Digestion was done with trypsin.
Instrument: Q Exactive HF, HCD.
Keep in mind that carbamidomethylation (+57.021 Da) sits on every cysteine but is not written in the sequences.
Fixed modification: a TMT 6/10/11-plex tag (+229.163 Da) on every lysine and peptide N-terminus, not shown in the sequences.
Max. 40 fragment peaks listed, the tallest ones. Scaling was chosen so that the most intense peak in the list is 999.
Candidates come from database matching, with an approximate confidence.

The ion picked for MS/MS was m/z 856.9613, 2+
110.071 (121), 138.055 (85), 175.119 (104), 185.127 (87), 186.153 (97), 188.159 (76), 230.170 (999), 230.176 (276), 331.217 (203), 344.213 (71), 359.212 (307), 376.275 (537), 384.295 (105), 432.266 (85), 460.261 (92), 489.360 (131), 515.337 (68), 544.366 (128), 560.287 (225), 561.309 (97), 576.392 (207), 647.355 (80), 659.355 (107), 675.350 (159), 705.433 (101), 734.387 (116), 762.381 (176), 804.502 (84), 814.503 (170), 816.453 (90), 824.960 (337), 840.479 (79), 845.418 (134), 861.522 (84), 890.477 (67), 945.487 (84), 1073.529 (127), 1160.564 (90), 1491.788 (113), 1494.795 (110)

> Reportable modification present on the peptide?
Yes, report oxidation on M6.

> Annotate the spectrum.
376.275 = y1, 489.360 = y2, 576.392 = y3, 705.433 = y4, 804.502 = y5, 359.212 = b1, 460.261 = b2, 561.309 = b3, 675.350 = b4, 762.381 = b5, 845.418 = b6-CH4SO, 1073.529 = b8-CH4SO, 1160.564 = b9-CH4SO, 331.217 = a1, 432.266 = a2, 647.355 = a4, 734.387 = a5, 824.960 = parent-CH4SO^2, 230.170 = cleaved tag

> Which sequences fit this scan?
1. ETTNSM[Oxidation]VESIK	high

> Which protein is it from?
Oxysterol-binding protein-related protein 9 (OSBPL9, Q96SU4), residues 161 to 171.

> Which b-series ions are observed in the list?
b1, b2, b3, b4 and b5.